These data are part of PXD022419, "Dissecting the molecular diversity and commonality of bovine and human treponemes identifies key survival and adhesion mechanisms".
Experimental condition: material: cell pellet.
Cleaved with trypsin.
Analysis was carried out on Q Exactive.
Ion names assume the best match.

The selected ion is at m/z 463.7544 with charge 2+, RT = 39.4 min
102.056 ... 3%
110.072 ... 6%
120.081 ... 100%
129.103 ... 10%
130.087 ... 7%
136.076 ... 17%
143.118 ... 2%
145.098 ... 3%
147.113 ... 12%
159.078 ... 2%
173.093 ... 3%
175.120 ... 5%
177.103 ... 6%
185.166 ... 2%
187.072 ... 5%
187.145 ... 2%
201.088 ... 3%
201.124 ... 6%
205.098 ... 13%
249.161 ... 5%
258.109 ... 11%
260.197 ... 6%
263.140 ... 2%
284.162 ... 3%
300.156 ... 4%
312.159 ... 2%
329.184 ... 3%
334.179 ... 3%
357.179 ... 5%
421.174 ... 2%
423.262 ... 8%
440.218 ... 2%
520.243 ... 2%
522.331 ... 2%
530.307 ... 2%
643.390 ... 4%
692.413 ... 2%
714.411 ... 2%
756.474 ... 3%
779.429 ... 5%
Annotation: 147.113: y1 | 260.197: y2 | 423.262: y3 | 522.331: y4 | 779.429: y7 | 205.098: b2 | 129.103: y1-H2O | 130.087: y1-NH3 | 177.103: a2 | 159.078: GE-CO internal | 173.093: EA-CO internal | 187.072: GE internal | 201.088: EA internal | 258.109: GEA internal | 263.140: VY internal | 300.156: EAV internal | 334.179: AVY internal | 357.179: GEAV internal | 102.056: imm(E) | 120.081: imm(F) | 136.076: imm(Y)
Peptide call: FGEAVYIK [near certain, 99%]
Molecular formula: C45H67N9O12
Theoretical neutral mass: 925.4909 Da
Precursor mass error: +3.6 ppm
Bond coverage: 6 of 7
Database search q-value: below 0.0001
Protein: DUF4954 domain-containing protein (HMPREF9195_01962, A0AA87NRZ0)
Residues: 244-251
Neutral mass: 925.494 Da
Order not shown by the fragments: E3-A4